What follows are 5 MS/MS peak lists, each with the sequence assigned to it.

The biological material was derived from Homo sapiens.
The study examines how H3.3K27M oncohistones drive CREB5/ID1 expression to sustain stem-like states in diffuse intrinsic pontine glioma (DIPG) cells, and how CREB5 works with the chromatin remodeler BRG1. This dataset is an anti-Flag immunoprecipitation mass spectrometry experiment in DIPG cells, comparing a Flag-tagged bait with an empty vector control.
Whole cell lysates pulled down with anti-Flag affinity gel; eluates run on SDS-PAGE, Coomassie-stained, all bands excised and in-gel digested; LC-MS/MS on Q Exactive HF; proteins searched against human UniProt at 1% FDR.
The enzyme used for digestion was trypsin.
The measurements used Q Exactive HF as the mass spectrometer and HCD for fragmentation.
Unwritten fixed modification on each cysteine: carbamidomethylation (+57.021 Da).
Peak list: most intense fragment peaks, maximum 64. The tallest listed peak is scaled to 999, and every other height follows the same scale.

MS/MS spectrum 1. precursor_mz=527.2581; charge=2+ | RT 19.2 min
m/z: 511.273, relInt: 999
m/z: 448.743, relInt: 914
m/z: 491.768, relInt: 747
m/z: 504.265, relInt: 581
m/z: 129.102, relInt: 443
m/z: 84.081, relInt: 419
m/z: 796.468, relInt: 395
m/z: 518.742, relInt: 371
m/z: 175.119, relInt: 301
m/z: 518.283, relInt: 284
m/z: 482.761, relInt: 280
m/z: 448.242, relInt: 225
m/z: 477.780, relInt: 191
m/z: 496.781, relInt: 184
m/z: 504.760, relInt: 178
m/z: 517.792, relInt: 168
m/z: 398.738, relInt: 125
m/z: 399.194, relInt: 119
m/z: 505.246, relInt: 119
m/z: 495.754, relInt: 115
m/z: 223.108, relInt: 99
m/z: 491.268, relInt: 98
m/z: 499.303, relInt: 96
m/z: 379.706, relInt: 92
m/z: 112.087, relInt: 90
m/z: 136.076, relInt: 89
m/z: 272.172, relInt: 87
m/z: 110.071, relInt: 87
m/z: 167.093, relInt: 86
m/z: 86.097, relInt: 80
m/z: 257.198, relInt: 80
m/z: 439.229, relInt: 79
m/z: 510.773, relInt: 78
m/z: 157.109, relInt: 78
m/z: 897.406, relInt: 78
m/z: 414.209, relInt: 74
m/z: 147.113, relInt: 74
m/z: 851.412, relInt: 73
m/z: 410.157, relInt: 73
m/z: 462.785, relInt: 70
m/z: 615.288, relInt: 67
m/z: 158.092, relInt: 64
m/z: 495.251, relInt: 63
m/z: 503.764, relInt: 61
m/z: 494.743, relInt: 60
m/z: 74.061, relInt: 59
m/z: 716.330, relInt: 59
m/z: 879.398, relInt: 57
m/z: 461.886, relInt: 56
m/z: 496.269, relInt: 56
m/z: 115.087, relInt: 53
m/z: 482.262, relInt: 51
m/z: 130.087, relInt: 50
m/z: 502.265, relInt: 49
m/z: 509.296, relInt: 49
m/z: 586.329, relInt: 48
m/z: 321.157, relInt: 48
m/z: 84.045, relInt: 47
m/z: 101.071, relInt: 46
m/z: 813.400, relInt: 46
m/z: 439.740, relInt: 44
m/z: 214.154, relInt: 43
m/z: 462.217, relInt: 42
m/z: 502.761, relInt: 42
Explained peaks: 175.119 is y1+ +R, 439.229 is y3+ +TY, 897.406 is y7+, 615.288 is b5+, 716.330 is b6+ +T, 879.398 is b7+ +Y, 157.109 is y1-H2O+, 158.092 is y1-NH3+, 321.157 is y2-NH3+, 518.742 is precursor-NH3++, 74.061 is immonium T, 84.045 is immonium E-H2O, 101.071 is immonium Q, 112.087 is immonium R-NH3, 136.076 is immonium Y
Candidate: RQSNETYR, probability 90%

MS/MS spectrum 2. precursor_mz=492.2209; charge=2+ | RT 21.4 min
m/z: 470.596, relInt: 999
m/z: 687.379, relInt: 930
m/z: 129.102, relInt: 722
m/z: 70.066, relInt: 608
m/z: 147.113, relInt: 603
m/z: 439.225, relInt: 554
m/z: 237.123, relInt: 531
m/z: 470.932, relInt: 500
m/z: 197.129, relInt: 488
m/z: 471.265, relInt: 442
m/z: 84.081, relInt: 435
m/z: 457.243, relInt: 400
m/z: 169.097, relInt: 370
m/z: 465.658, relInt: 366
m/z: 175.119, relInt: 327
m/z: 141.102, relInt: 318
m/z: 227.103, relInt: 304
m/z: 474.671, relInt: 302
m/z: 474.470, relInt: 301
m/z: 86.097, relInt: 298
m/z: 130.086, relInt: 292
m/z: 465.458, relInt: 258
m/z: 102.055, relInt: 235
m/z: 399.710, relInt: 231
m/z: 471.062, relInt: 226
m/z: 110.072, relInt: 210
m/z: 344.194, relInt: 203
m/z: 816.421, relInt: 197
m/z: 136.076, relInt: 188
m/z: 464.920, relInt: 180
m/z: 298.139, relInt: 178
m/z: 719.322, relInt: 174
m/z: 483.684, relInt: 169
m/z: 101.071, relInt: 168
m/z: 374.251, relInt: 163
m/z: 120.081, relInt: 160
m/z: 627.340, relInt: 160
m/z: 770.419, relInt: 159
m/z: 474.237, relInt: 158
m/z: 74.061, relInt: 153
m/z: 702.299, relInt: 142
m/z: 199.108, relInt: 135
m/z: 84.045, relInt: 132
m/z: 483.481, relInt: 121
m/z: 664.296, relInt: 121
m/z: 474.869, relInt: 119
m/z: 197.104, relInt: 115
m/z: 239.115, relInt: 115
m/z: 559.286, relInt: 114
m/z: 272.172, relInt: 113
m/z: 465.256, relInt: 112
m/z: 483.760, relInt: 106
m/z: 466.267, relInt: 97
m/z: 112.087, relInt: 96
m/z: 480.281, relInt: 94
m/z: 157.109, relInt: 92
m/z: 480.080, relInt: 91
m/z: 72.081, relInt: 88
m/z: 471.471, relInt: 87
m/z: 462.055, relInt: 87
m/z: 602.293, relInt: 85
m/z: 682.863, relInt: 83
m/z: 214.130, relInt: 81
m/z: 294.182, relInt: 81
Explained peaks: 147.113 is y1+ +K, 719.322 is y6+, 129.102 is y1-H2O+, 130.086 is y1-NH3+, 702.299 is y6-NH3+, 74.061 is a1+, 237.123 is a2+, 84.045 is immonium E-H2O, 84.081 is immonium K-NH3, 101.071 is immonium Q, 102.055 is immonium E, 136.076 is immonium Y
Candidate: TYQEEGEK, probability 90%

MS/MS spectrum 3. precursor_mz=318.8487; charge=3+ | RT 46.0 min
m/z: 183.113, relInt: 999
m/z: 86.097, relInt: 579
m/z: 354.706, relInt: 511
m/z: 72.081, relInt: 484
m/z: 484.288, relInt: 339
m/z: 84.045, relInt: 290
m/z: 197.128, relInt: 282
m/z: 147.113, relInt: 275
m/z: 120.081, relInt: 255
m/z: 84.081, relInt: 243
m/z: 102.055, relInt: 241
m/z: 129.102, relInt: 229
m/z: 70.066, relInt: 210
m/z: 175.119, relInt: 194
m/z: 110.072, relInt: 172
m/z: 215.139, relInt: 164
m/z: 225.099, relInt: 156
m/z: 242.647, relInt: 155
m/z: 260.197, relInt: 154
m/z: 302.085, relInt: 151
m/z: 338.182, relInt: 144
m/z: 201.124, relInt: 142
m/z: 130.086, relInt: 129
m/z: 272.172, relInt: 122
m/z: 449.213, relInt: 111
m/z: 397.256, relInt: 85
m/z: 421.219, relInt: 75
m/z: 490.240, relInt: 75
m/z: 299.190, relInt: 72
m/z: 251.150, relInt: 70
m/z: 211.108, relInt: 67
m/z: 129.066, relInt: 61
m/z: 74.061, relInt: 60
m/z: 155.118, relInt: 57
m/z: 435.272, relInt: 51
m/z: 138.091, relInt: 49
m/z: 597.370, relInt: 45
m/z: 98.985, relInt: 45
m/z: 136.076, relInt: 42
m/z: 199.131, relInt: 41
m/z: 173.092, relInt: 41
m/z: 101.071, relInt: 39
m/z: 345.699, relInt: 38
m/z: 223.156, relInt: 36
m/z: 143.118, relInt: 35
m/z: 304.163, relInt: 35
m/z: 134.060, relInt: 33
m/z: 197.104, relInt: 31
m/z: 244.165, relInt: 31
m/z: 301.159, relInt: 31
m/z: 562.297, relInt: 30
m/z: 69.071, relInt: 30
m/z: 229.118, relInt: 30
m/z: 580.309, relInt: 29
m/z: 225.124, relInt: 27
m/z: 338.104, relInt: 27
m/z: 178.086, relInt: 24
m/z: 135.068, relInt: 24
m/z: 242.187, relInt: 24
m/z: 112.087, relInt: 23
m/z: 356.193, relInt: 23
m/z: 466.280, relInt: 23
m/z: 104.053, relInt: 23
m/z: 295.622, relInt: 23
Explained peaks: 147.113 is y1+ +K, 74.061 is y1++, 260.197 is y2+ +L, 397.256 is y3+ +H, 199.131 is y3++, 484.288 is y4+ +S, 242.647 is y4++, 597.370 is y5+ +I, 299.190 is y5++, 229.118 is b2+ +EV, 129.102 is y1-H2O+, 130.086 is y1-NH3+, 242.187 is y2-H2O+, 466.280 is y4-H2O+, 354.706 is y6-H2O++, 211.108 is b2-H2O+, 102.055 is a1+, 201.124 is a2+, 197.104 is int SH-CO, 223.156 is int HL-CO, 225.099 is int SH, 251.150 is int HL, 338.182 is int ISH, 72.081 is immonium V, 84.045 is immonium E-H2O, 84.081 is immonium K-NH3, 86.097 is immonium L/I, 110.072 is immonium H
Candidate: EVEISHLK, probability 99%

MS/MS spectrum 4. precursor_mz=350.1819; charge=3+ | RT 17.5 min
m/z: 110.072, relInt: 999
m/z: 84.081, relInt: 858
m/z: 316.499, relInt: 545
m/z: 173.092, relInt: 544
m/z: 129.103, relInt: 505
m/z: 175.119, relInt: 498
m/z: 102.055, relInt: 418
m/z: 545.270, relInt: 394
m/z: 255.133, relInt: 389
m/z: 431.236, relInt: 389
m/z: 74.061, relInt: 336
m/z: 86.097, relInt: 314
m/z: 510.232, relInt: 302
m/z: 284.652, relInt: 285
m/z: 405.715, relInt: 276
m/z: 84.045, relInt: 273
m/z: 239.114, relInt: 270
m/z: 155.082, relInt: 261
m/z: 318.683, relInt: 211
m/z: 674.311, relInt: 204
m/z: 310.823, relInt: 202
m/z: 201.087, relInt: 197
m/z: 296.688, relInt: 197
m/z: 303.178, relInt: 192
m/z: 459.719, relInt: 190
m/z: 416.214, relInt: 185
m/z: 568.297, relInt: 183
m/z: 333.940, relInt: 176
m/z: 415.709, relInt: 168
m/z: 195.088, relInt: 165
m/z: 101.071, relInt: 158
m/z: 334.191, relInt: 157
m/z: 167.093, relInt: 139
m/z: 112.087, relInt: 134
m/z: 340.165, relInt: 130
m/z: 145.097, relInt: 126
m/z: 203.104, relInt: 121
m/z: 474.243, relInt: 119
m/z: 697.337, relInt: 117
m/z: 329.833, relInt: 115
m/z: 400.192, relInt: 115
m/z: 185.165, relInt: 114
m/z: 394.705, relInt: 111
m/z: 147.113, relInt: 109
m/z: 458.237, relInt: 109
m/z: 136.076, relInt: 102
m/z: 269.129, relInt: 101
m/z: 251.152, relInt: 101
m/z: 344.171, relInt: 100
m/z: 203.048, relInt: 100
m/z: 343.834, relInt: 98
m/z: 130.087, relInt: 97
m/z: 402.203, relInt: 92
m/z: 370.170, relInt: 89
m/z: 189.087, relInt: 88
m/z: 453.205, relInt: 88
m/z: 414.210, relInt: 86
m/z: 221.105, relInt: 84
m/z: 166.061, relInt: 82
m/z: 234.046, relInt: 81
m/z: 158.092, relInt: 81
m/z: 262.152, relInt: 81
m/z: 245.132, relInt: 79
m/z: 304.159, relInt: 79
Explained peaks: 175.119 is y1+ +R, 303.178 is y2+ +Q, 431.236 is y3+ +Q, 568.297 is y4+ +H, 284.652 is y4++, 697.337 is y5+ +E, 405.715 is y6++ +L, 474.243 is y7++ +H, 316.499 is y7+++, 239.114 is b2+ +TH, 158.092 is y1-NH3+, 414.210 is y3-NH3+, 340.165 is y5-H2O++, 221.105 is b2-H2O+, 334.191 is b3-H2O+, 74.061 is a1+, 84.045 is immonium E-H2O, 86.097 is immonium L/I, 101.071 is immonium Q, 102.055 is immonium E, 110.072 is immonium H, 112.087 is immonium R-NH3
Candidate: THLEHQQR, probability 99%

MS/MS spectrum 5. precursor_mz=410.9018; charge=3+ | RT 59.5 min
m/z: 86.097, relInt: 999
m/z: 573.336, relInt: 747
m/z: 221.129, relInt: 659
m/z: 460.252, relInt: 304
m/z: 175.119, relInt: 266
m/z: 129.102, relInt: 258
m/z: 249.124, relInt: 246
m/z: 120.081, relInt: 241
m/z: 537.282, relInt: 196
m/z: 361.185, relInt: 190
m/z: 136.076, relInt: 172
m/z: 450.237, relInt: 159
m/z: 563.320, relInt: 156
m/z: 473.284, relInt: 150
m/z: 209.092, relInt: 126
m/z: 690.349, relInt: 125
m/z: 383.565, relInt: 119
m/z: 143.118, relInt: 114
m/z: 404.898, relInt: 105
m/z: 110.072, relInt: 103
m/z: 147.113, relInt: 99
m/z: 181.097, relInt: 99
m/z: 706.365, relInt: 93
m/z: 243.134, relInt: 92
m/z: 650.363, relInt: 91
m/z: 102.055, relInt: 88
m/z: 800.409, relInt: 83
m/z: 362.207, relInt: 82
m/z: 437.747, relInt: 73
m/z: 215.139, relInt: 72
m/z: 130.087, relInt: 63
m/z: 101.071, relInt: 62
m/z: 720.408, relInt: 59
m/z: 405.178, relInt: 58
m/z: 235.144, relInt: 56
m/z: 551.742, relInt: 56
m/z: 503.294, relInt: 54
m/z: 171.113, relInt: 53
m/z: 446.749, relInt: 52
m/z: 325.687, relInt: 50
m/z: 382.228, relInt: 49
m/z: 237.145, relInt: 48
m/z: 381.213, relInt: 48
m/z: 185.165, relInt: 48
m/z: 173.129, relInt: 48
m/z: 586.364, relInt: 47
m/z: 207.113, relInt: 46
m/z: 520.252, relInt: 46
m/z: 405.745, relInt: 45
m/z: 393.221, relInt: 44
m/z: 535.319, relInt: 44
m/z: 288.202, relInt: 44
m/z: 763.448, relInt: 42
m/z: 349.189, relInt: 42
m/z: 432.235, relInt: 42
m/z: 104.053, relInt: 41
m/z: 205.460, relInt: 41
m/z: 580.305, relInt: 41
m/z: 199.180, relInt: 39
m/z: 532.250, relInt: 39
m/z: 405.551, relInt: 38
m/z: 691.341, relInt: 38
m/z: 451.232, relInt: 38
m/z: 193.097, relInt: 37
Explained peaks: 175.119 is y1+ +R, 537.282 is y4+ +SM[Oxidation]K, 650.363 is y5+ +L, 325.687 is y5++, 763.448 is y6+ +L, 382.228 is y6++, 446.749 is y7++ +E, 503.294 is y8++ +I, 473.284 is y4-CH4SO+, 520.252 is y4-NH3+, 586.364 is y5-CH4SO+, 437.747 is y7-H2O++, 209.092 is b2-NH3+, 450.237 is b4-H2O+, 563.320 is b5-H2O+, 101.071 is a1+, 404.898 is precursor-H2O+++, 86.097 is immonium L/I, 102.055 is immonium E, 104.053 is immonium M
Candidate: QPIELLSM[Oxidation]KR, probability 99%